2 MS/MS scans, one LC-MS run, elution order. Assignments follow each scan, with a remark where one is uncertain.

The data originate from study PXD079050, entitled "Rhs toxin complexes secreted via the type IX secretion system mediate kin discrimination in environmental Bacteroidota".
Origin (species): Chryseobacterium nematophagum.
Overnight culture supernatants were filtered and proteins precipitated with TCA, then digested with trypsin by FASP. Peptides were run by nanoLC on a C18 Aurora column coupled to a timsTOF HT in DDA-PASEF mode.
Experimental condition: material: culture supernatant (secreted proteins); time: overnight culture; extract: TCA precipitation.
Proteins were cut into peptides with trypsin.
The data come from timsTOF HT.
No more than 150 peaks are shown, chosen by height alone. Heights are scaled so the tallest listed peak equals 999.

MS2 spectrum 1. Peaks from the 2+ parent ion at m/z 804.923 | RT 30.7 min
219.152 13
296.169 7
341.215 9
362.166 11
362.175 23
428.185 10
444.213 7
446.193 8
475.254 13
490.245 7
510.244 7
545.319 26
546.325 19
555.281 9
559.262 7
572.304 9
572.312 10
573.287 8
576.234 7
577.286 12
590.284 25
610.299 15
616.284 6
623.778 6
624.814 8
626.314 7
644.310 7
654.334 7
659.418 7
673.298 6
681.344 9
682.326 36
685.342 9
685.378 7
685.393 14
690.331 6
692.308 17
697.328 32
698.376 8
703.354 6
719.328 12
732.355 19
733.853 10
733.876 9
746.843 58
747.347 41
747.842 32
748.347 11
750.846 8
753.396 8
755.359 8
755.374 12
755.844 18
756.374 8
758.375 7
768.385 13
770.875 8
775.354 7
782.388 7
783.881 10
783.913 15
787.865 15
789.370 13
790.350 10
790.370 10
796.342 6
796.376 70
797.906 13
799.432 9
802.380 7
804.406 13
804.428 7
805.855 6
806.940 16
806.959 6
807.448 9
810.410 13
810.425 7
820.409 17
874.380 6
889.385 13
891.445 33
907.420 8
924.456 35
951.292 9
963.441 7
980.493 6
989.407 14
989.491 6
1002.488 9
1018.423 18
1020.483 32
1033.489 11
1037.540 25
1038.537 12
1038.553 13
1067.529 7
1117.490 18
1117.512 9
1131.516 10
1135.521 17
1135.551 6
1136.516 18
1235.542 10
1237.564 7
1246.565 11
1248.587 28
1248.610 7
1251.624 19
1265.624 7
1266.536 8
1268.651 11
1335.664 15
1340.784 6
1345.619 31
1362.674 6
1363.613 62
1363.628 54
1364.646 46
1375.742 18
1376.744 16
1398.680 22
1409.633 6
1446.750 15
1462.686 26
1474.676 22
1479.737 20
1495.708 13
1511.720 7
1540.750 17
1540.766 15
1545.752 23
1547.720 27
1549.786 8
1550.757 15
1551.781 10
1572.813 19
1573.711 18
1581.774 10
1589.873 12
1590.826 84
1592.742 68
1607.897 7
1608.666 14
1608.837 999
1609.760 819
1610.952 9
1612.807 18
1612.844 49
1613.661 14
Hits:
#1 KTQDVINISTNYGR [45%]
#2 KTQDVINLSTNYGR [45%]
Observed mass: 1607.831 Da
Fragment assignments (first sequence): 610.299 [y5], 697.328 [y6 +S], 810.410 [y7 +I], 924.456 [y8 +N], 1037.540 [y9 +I], 1251.624 [y11 +DV], 626.314 [y11^2], 572.304 [b5], 685.393 [b6 +I], 799.432 [b7 +N], 907.420 [y8-NH3], 1362.674 [y12-NH3], 681.344 [y12-H2O^2], 732.355 [y13-NH3^2], 555.281 [b5-NH3], 1608.837 [prec], 1038.537 [y9 M+1]

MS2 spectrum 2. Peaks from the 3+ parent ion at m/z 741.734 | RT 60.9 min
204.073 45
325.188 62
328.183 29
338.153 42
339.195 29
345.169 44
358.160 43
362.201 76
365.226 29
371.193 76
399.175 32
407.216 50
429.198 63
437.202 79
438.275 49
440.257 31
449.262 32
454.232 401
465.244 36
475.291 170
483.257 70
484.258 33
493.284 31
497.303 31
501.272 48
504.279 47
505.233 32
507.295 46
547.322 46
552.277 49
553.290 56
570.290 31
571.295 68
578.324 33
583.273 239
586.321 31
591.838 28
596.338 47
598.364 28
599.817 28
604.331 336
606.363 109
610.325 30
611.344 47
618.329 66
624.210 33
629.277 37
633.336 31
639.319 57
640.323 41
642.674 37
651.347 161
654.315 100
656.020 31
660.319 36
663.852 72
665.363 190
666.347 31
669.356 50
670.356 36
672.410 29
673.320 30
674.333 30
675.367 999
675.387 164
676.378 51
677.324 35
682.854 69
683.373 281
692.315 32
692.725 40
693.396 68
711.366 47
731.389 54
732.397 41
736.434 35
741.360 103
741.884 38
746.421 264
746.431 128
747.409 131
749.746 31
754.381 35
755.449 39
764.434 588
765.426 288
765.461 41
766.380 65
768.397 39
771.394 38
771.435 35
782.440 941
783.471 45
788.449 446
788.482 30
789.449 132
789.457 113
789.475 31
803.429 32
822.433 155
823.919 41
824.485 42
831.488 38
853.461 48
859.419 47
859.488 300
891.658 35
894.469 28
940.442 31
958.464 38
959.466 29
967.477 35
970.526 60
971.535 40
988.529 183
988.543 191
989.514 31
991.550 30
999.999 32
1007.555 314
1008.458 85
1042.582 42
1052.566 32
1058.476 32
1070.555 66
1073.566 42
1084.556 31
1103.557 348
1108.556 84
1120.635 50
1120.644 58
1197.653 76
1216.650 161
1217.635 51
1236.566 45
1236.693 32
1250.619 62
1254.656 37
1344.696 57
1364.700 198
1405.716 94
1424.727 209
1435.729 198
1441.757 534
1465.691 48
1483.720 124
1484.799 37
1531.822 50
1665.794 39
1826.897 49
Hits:
#1 LPNISASVPQLDEAIAELQSK [98%]
Mods: none | Matched intensity: 61% | Observed mass: 2222.180 Da
Fragment assignments: 362.201 [y3 +QSK], 475.291 [y4 +L], 604.331 [y5 +E], 675.367 [y6 +A], 788.449 [y7 +I], 859.488 [y8 +A], 988.529 [y9 +E], 1103.557 [y10 +D], 552.277 [y10^2], 1216.650 [y11 +L], 1344.696 [y12 +Q], 1441.757 [y13 +P], 325.188 [b3 +LPN], 438.275 [b4 +I], 596.338 [b6 +SA], 683.373 [b7 +S], 782.440 [b8 +V], 1007.555 [b10 +PQ], 1120.635 [b11 +L], 1364.700 [b13 +DE], 1435.729 [b14 +A], 586.321 [y5-H2O], 771.435 [y7-NH3], 970.526 [y9-H2O], 599.817 [y11-H2O^2], 663.852 [y12-H2O^2], 1424.727 [y13-NH3], 507.295 [b5-H2O], 578.324 [b6-H2O], 665.363 [b7-H2O], 666.347 [b7-NH3], 764.434 [b8-H2O], 765.426 [b8-NH3], 1217.635 [b12-H2O], 1531.822 [b15-NH3], 358.160 [internal LDE], 371.193 [internal ELQ], 429.198 [internal LDEA], 454.232 [internal PQLD], 483.257 [internal PNISA], 570.290 [internal PNISAS], 583.273 [internal PQLDE], 484.258 [internal PNISA M+1], 789.449 [y7 M+1], 789.457 [y7 M+1], 971.535 [y9-H2O M+1]